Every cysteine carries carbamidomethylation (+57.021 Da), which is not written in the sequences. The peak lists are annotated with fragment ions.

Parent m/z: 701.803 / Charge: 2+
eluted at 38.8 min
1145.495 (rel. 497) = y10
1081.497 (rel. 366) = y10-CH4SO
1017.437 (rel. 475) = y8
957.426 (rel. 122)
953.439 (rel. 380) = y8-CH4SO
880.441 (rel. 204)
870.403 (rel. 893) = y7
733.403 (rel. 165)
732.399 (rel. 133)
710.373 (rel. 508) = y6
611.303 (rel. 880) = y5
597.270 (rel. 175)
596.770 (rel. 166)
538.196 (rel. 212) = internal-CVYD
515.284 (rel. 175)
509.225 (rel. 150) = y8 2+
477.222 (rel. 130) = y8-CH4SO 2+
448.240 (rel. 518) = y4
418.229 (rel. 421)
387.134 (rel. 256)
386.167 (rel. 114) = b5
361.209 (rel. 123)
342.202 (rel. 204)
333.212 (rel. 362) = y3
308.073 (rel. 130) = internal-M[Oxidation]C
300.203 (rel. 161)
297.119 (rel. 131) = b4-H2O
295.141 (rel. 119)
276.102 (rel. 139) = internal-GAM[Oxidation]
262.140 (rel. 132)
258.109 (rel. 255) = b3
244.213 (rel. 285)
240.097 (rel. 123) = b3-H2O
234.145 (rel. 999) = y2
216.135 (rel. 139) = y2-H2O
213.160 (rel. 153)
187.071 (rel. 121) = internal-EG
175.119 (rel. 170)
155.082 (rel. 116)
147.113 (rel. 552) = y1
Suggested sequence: GAEGAM[Oxidation]CVYDVSK
Probability correct: 99%
Modifications: oxidation on M6
Calculated mass: 1401.5905 Da
Share of listed intensity explained: 71%
Backbone bonds with an ion: 9 of 12
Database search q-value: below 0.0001
Species: Entamoeba histolytica

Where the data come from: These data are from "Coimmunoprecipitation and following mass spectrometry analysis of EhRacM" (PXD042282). Sample from Entamoeba histolytica HM-1:IMSS. Protease used: trypsin. Analysis was carried out on Orbitrap Fusion Lumos.